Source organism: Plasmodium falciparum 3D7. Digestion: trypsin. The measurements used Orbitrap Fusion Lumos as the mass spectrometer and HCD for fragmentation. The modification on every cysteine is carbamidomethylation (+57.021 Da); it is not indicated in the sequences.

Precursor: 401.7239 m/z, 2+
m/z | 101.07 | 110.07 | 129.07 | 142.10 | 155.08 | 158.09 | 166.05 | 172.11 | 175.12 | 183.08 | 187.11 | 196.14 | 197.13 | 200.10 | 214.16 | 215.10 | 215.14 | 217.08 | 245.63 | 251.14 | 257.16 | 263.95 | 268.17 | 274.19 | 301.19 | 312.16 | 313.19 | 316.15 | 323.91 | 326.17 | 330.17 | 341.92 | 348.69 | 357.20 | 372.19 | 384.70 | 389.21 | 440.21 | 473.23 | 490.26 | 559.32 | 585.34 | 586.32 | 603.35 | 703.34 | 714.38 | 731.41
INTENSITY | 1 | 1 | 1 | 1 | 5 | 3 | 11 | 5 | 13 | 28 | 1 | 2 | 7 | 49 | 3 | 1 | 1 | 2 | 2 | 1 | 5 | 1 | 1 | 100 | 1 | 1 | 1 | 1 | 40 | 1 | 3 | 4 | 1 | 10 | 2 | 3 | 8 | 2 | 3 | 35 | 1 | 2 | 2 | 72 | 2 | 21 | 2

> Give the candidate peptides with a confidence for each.
AQITDVR
Estimated probability: 99%
Competing matches: -

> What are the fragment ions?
[(101.07, "immonium Q"), (158.09, "y1-NH3"), (172.11, "a2"), (175.12, "y1"), (183.08, "b2-NH3"), (187.11, "int. DV-CO"), (197.13, "int. IT-H2O"), (200.10, "b2"), (215.10, "int. DV"), (215.14, "int. IT"), (217.08, "int. TD"), (245.63, "y4²⁺"), (257.16, "y2-NH3"), (274.19, "y2"), (312.16, "int. ITD-H2O"), (313.19, "b3"), (316.15, "int. TDV"), (330.17, "int. ITD"), (357.20, "y6-H2O²⁺"), (372.19, "y3-NH3"), (389.21, "y3"), (473.23, "y4-NH3"), (490.26, "y4"), (585.34, "y5-H2O"), (586.32, "y5-NH3"), (603.35, "y5"), (714.38, "y6-NH3"), (731.41, "y6")]

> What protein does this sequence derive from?
Keratin, type I cytoskeletal 9 (KRT9, P35527, Homo sapiens), residues 421 to 427.

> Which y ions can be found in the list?
y1, y2, y3, y4, y5 and y6.

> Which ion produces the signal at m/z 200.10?
The annotation at m/z 200.10 is b2, which stands for the first 2 residues (AQ), charge 1+.

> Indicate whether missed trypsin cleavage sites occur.
The peptide contains none.